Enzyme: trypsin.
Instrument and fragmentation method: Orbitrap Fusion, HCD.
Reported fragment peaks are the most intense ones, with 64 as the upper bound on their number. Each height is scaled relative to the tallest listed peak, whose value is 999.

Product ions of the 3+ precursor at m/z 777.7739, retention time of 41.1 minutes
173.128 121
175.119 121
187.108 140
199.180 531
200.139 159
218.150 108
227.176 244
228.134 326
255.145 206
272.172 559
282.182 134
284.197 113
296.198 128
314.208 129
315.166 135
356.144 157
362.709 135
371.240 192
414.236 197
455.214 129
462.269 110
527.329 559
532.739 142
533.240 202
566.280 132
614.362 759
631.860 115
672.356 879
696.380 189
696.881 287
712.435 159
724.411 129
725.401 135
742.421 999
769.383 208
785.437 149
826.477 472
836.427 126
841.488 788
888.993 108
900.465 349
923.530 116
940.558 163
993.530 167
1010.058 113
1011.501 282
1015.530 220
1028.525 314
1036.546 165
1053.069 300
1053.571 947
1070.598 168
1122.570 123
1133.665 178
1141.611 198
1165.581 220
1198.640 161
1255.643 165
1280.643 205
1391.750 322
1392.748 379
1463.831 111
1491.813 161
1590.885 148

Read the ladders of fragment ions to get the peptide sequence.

The precursor at m/z 777.7739, charge 3+, has a neutral mass of 2330.300 Da.

In the y series, reading runs from the C-terminus and begins at water plus a proton (19.018):
y1 175.119: +156.101 = R
y2 272.172: +97.053 = P
y3 371.240: +99.068 = V
y 527.329: +156.089 = a gap, perhaps R, or G + V
y 614.362: +87.033 = S
y 742.421: +128.059 = Q
y 841.488: +99.067 = V
y 940.558: +99.070 = V
y 1198.640: +258.082 = maybe E + E
Remaining mass between the last y ion and MH+: 1132.67 = a gap, not read here

Here is the b series, read from the N-terminus and starting from a proton (1.007):
b2 227.176: +226.169 = maybe L/I + L/I
b3 314.208: +87.032 = S
b 712.435: +398.227 = a gap, not read here
b 826.477: +114.042 = N
b 923.530: +97.053 = P
b 1133.665: +210.135 = a gap, perhaps L/I + P
b 1391.750: +258.085 = maybe E + E

From these steps alone: {226.169}S{398.227}NP{210.135}{258.085}VVQS{156.089}VPR.

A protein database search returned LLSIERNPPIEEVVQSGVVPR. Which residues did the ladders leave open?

226.169: LL, 226.168 by calculation
398.227: IER, 398.228 by calculation
210.135: PI, 210.137 by calculation
258.085: EE, 258.085 by calculation
156.089: GV, 156.090 by calculation
Whole peptide: calculated 2330.296 Da, measured 2330.300.

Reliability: 99%
Peak identities: 742.421: y7, 841.488: y8, 614.362: y6, 272.172: y2, 527.329: y5, 199.180: a2, 826.477: b7, 1392.748: b12+i, 228.134: int VQ, 1391.750: b12, 1053.069: y19(2+), 696.881: b12(2+)+i, 227.176: b2, 255.145: y2-NH3, 414.236: int VVQS, 371.240: y3, 696.380: b12(2+), 1133.665: b10, 940.558: y9, 1198.640: y11, 712.435: b6, 200.139: int VQ-CO, 315.166: int VQS, 362.709: y7-H2O(2+), 566.280: int PPIEE, 724.411: y7-H2O, 314.208: b3, 296.198: b3-H2O, 175.119: y1, 923.530: b8, 631.860: b11(2+), 462.269: b8(2+)